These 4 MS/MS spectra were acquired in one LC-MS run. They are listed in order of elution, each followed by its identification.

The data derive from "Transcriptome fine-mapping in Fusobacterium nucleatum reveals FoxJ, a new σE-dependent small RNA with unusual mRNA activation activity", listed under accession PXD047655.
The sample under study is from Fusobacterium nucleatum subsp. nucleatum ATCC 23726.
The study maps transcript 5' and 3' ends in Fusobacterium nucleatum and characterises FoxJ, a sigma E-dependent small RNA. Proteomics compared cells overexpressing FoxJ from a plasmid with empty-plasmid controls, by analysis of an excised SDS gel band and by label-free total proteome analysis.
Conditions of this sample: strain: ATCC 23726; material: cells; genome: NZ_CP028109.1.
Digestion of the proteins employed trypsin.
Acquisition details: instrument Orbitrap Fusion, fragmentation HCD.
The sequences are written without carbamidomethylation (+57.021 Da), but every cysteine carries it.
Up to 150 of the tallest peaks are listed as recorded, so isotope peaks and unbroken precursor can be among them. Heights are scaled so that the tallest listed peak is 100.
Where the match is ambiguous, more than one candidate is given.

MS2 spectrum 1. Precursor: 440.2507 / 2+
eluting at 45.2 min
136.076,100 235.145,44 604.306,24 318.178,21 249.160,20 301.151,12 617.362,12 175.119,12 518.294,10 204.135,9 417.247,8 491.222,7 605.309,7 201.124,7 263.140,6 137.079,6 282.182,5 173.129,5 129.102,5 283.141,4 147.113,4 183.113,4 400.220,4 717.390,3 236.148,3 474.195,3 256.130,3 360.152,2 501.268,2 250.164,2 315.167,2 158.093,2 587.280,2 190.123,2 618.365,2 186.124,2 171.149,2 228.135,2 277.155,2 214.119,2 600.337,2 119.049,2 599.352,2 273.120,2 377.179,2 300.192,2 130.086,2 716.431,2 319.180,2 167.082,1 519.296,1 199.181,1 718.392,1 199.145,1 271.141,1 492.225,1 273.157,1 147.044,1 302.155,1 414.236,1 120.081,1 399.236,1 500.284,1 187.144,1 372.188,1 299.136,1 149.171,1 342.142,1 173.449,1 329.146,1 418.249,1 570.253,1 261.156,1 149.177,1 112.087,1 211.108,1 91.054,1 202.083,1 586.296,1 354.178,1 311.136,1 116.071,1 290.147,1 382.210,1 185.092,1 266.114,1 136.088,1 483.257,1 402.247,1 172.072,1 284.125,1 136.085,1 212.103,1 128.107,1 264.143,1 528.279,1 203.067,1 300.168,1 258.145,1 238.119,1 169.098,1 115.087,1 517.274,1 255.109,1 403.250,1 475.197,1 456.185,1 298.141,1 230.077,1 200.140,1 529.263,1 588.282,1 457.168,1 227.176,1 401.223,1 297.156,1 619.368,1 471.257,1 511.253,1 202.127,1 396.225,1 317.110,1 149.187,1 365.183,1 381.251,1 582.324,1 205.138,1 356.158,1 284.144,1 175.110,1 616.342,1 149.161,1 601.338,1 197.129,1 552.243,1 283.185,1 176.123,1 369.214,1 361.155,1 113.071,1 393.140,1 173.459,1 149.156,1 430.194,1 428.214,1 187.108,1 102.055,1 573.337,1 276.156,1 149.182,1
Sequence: YVVTVNGK
Match probability: 99%
Elemental formula: C40H66N10O12; Precursor mass error: +0.8 ppm; Bond coverage: 7 of 7; Order not fixed by the main ion series: none
Matched peaks: 129.10: y1-H2O, 130.09: y1-NH3, 136.08: immonium Y, 137.08: immonium Y M+1, 147.11: y1, 171.15: int. VV-CO, 172.07: int. NG, 173.13: int. VT-CO, 183.11: int. VT-H2O, 186.12: y2-H2O, 187.11: y2-NH3, 199.15: int. VV, 201.12: int. VT, 202.13: int. VT M+1, 204.14: y2, 205.14: y2 M+1, 214.12: int. VN, 235.15: a2, 236.15: a2 M+1, 263.14: b2, 264.14: b2 M+1, 271.14: int. VNG, 282.18: int. VVT-H2O, 283.19: int. VVT-H2O M+1, 297.16: int. TVN-H2O, 300.17: y3-H2O, 300.19: int. VVT, 301.15: y3-NH3, 302.16: y3-NH3 M+1, 315.17: int. TVN, 318.18: y3, 319.18: y3 M+1, 372.19: int. TVNG, 399.24: y4-H2O, 400.22: y4-NH3, 401.22: y4-NH3 M+1, 414.24: int. VTVN, 417.25: y4, 418.25: y4 M+1, 500.28: y5-H2O, 501.27: y5-NH3, 518.29: y5, 519.30: y5 M+1, 599.35: y6-H2O, 600.34: y6-NH3, 601.34: y6-NH3 M+1, 617.36: y6, 618.37: y6 M+1, 619.37: y6 M+2, 716.43: y7
Looks chimeric with: YILNSDR (2+, m/z 440.73): 175.12: y1, 277.16: b2, 290.15: y2, 377.18: y3, 491.22: y4, 604.31: y5, 717.39: y6

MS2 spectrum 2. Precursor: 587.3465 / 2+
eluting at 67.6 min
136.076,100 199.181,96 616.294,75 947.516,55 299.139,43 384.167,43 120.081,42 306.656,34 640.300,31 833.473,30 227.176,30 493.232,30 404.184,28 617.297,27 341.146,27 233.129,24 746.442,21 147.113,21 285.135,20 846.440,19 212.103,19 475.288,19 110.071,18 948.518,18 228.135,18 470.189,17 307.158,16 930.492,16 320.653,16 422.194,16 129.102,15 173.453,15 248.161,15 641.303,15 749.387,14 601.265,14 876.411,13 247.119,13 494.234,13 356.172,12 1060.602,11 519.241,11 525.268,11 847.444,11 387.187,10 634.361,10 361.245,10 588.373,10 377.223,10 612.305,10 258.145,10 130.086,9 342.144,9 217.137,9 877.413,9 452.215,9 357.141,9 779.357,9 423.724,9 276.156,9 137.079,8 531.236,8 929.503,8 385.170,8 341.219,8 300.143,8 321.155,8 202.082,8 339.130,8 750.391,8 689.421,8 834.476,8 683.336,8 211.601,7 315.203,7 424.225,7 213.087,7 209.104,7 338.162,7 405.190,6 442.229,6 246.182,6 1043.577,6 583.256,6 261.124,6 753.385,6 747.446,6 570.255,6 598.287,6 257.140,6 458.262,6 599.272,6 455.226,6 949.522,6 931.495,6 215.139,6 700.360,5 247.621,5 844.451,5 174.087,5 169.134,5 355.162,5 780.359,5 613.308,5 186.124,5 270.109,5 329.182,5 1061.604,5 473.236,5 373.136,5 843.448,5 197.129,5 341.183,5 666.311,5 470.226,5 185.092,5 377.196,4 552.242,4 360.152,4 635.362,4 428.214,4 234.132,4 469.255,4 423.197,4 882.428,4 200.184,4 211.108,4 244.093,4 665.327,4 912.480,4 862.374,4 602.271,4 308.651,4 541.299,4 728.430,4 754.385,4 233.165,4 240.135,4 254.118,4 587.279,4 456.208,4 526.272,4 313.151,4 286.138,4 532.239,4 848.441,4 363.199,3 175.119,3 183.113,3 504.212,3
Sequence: ILNSGTLNLTK
Match probability: 99%
Elemental formula: C51H92N14O17; Precursor mass error: +1.7 ppm; Bond coverage: 9 of 10; Order not fixed by the main ion series: T6-L7
Matched peaks: 129.10: y1-H2O, 130.09: y1-NH3, 147.11: y1, 199.18: a2, 200.18: a2 M+1, 227.18: b2, 248.16: y2, 329.18: int. TLN, 341.22: b3, 360.15: int. NSGT, 361.25: y3, 458.26: y4-NH3, 475.29: y4, 689.42: y6, 728.43: y7-H2O, 746.44: y7, 747.45: y7 M+1, 833.47: y8, 834.48: y8 M+1, 929.50: y9-H2O, 930.49: y9-NH3, 931.50: y9-NH3 M+1, 947.52: y9, 948.52: y9 M+1, 949.52: y9 M+2, 1043.58: y10-NH3, 1060.60: y10, 1061.60: y10 M+1

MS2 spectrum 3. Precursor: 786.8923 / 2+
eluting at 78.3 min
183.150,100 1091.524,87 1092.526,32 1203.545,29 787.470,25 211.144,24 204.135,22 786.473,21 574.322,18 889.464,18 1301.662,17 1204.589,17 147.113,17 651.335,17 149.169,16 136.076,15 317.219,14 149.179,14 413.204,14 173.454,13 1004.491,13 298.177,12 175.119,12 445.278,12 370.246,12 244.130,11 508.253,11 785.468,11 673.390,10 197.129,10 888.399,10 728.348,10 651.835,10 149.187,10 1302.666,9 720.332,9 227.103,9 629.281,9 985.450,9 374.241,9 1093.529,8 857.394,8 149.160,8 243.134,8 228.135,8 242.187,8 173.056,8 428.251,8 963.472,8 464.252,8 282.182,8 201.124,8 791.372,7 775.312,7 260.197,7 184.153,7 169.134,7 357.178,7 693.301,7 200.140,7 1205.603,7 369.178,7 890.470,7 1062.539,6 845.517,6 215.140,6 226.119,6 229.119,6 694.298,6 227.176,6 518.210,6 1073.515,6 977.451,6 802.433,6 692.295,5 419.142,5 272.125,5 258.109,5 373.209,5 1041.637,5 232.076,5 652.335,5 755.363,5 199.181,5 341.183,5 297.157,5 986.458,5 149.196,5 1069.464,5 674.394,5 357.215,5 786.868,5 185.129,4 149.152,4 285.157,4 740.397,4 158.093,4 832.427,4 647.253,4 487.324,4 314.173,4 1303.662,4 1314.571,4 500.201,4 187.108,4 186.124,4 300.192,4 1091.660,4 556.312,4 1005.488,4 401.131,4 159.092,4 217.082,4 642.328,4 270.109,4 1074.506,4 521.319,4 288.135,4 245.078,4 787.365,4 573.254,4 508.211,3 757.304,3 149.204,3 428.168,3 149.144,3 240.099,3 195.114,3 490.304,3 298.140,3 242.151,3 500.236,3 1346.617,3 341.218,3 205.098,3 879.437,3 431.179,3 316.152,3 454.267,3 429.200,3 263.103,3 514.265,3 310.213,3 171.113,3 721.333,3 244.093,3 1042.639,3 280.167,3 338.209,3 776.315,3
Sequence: LKQPEWAPDFGER
Match probability: 90%
Elemental formula: C72H105N19O21; Precursor mass error: -2.0 ppm; Bond coverage: 7 of 12; Order not fixed by the main ion series: L1-K2, P4-E5, P8-D9, F10-E12
Matched peaks: 158.09: y1-NH3, 159.09: immonium W, 175.12: y1, 242.19: b2, 370.25: b3, 508.25: y4, 720.33: y6, 721.33: y6 M+1, 791.37: y7, 977.45: y8, 1203.55: y10, 1314.57: y11-NH3

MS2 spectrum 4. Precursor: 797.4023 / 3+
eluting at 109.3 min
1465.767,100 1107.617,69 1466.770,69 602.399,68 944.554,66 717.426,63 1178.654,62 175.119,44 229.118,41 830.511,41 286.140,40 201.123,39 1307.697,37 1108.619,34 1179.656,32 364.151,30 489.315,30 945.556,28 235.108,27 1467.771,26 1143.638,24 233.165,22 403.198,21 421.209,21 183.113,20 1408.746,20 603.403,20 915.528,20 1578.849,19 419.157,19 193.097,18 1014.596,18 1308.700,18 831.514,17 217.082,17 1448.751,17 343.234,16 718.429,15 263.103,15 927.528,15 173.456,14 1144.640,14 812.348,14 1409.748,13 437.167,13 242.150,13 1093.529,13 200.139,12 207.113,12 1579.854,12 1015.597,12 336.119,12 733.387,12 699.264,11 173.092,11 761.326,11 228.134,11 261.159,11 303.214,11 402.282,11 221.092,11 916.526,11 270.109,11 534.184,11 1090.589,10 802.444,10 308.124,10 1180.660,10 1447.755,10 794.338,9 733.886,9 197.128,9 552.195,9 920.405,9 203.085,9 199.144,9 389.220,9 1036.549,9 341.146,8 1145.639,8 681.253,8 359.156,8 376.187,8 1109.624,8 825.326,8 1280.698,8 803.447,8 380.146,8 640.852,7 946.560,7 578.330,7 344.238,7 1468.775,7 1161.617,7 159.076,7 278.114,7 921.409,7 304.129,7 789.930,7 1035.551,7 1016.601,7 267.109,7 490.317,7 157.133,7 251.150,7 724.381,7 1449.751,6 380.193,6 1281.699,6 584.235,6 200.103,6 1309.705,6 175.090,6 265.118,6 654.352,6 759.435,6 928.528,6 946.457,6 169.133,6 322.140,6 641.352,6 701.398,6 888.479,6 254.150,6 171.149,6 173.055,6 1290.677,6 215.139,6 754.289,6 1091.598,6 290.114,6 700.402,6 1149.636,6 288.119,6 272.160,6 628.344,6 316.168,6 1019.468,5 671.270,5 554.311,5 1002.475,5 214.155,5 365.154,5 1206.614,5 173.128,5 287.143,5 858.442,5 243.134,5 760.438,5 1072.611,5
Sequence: IDGYTDFIGTEAYNLDLSVKR
Match probability: 99%
Elemental formula: C107H164N26O36; Precursor mass error: +2.1 ppm; Bond coverage: 16 of 20; Order not fixed by the main ion series: I1-D2, Y4-F7
Matched peaks: 159.08: int. GT, 173.06: int. DG, 175.12: y1, 193.10: int. GY-CO, 200.14: int. NL-CO, 201.12: a2, 207.11: int. AY-CO, 217.08: int. TD, 221.09: int. GY, 228.13: int. NL, 229.12: b2, 233.17: int. FI-CO, 235.11: int. AY, 254.15: int. IGT-H2O, 261.16: int. FI, 263.10: int. DF, 265.12: int. YT, 270.11: int. GTE-H2O, 272.16: int. IGT, 278.11: int. YN, 286.14: b3, 287.14: b3 M+1, 288.12: int. GTE, 303.21: y2, 304.13: int. GYT-H2O, 322.14: int. GYT, 336.12: int. DGY, 359.16: int. GTEA, 364.15: int. TDF, 365.15: int. TDF M+1, 376.19: int. DFI, 380.15: int. YTD, 402.28: y3, 437.17: int. DGYT, 489.32: y4, 490.32: y4 M+1, 554.31: y9 2+, 602.40: y5, 603.40: y5 M+1, 654.35: y11 2+, 700.40: y6-NH3, 717.43: y6, 718.43: y6 M+1, 724.38: y13-H2O 2+, 733.39: y13 2+, 733.89: y13 2+ M+1, 789.93: y14 2+, 794.34: b7-H2O, 812.35: b7, 830.51: y7, 831.51: y7 M+1, 927.53: y8-NH3, 928.53: y8-NH3 M+1, 944.55: y8, 945.56: y8 M+1, 946.56: y8 M+2, 1090.59: y9-NH3, 1091.60: y9-NH3 M+1, 1107.62: y9, 1108.62: y9 M+1, 1109.62: y9 M+2, 1161.62: y10-NH3, 1178.65: y10, 1179.66: y10 M+1, 1180.66: y10 M+2, 1290.68: y11-NH3, 1307.70: y11, 1308.70: y11 M+1, 1309.71: y11 M+2, 1408.75: y12, 1409.75: y12 M+1, 1447.76: y13-H2O, 1448.75: y13-NH3, 1449.75: y13-NH3 M+1, 1465.77: y13, 1466.77: y13 M+1, 1467.77: y13 M+2, 1468.78: y13 M+3, 1578.85: y14, 1579.85: y14 M+1